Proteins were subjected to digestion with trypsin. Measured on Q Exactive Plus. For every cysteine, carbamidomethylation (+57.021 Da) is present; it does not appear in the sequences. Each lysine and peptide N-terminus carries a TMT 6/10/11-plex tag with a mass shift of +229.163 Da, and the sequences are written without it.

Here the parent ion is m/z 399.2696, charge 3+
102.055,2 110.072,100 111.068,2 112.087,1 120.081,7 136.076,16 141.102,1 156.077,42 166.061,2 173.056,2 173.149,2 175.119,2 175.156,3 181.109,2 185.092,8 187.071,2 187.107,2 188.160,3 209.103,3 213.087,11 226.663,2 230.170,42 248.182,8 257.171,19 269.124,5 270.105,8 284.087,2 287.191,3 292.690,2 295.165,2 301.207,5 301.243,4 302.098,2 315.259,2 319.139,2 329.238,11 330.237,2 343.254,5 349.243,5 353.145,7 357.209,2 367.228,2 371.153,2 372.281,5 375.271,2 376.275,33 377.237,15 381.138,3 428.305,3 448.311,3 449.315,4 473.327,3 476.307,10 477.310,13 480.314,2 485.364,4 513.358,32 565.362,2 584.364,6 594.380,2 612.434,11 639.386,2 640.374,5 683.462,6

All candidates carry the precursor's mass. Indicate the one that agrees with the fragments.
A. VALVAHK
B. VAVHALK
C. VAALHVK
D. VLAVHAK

VALVAHK, candidate A.

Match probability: 90%
Fragment matches:
- H immonium, 110.072
- int. AH-CO, 181.109
- int. AH, 209.103
- tag ion, 230.170
- y2^2, 257.171
- y3^2, 292.690
- a1, 301.243
- b1, 329.238
- a2, 372.281
- y1, 376.275
- a3, 485.364
- b3, 513.358
- y3, 584.364
- b4, 612.434
- b5, 683.462